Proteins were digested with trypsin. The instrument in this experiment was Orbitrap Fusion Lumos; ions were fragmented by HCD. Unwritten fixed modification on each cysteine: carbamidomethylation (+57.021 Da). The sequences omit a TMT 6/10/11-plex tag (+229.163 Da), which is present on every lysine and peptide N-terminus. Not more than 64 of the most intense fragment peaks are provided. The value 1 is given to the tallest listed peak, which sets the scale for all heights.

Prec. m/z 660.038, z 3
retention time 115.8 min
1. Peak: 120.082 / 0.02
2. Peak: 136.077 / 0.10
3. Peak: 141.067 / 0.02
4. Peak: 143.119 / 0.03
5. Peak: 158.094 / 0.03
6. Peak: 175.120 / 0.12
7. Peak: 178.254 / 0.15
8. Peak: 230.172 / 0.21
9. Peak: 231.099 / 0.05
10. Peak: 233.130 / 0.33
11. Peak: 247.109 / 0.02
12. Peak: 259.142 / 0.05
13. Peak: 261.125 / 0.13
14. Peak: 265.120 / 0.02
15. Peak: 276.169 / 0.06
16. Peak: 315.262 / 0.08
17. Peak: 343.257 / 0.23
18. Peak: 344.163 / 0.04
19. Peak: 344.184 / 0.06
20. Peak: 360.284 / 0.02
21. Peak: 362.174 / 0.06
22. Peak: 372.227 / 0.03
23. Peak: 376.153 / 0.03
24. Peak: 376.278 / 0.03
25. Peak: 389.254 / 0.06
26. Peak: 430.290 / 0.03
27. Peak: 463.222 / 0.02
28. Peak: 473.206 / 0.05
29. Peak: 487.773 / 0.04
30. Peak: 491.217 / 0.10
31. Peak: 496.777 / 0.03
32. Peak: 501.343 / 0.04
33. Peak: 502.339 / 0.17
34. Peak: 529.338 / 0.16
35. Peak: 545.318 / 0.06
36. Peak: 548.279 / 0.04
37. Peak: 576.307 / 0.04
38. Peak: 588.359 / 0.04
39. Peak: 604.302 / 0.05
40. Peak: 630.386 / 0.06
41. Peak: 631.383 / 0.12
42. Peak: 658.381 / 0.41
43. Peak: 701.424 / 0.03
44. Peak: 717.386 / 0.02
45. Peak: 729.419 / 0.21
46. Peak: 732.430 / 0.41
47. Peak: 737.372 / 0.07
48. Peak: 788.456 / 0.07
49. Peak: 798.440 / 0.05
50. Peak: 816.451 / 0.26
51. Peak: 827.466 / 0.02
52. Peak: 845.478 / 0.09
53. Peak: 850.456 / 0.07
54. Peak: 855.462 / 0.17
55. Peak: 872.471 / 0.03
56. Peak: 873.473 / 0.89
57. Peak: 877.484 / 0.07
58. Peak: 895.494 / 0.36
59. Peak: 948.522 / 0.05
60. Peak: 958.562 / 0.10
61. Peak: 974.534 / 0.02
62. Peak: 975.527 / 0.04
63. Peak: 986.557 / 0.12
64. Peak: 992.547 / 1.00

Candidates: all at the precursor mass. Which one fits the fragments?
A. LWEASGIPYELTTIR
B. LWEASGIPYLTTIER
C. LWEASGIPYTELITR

The answer is C.

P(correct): 99%
Peak assignments: 175.120 [y1] | 276.169 [y2] | 389.254 [y3] | 502.339 [y4] | 631.383 [y5] | 732.430 [y6] | 895.494 [y7] | 992.547 [y8] | 496.777 [y8++] | 343.257 [b1] | 529.338 [b2] | 658.381 [b3] | 729.419 [b4] | 816.451 [b5] | 873.473 [b6] | 986.557 [b7] | 158.094 [y1-NH3] | 259.142 [y2-NH3] | 372.227 [y3-NH3] | 877.484 [y7-H2O] | 974.534 [y8-H2O] | 975.527 [y8-NH3] | 487.773 [y8-H2O++] | 798.440 [b5-H2O] | 855.462 [b6-H2O] | 315.262 [a1] | 501.343 [a2] | 630.386 [a3] | 701.424 [a4] | 788.456 [a5] | 845.478 [a6] | 958.562 [a7] | 231.099 [internal-TE] | 233.130 [internal-PY-CO] | 247.109 [internal-YT-H2O] | 261.125 [internal-PY] | 265.120 [internal-YT] | 344.163 [internal-PYT-H2O] | 344.184 [internal-TEL] | 362.174 [internal-PYT] | 491.217 [internal-PYTE] | 604.302 [internal-PYTEL] | 717.386 [internal-PYTELI] | 136.077 [immonium Y] | 230.172 [whole tag]